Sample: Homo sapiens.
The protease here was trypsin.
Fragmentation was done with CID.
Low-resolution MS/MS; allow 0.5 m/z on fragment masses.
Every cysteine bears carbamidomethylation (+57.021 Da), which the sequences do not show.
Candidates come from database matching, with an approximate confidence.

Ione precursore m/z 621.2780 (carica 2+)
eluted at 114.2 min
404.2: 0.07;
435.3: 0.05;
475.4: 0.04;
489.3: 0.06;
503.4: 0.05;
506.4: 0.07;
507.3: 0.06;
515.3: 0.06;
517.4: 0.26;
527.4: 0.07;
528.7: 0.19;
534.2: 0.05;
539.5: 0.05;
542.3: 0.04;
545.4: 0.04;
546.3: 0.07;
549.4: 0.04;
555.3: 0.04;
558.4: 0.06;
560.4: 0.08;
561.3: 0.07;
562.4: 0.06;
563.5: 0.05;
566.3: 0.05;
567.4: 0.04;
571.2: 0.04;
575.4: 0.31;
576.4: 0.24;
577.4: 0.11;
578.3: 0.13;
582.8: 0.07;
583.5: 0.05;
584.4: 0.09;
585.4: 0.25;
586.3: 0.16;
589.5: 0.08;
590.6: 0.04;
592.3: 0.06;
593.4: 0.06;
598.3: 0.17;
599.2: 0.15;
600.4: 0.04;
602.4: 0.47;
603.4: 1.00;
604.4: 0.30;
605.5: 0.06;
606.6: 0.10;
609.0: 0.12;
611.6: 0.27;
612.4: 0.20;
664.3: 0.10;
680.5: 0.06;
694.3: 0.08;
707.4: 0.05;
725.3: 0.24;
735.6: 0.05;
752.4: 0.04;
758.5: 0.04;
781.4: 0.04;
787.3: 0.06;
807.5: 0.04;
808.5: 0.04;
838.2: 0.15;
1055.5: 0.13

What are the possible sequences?
EFTEAFLGCPA [high, 99%]

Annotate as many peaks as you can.
y4 at 404.2; y5 at 517.4; y6 at 664.3; b5 at 578.3; b6 at 725.3; b9 at 1055.5; b5-H2O at 560.4; b6-H2O at 707.4

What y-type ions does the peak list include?
y4, y5 and y6.

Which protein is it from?
N-acetylmuramoyl-L-alanine amidase (PGLYRP2, Q96PD5), residues 371 to 381.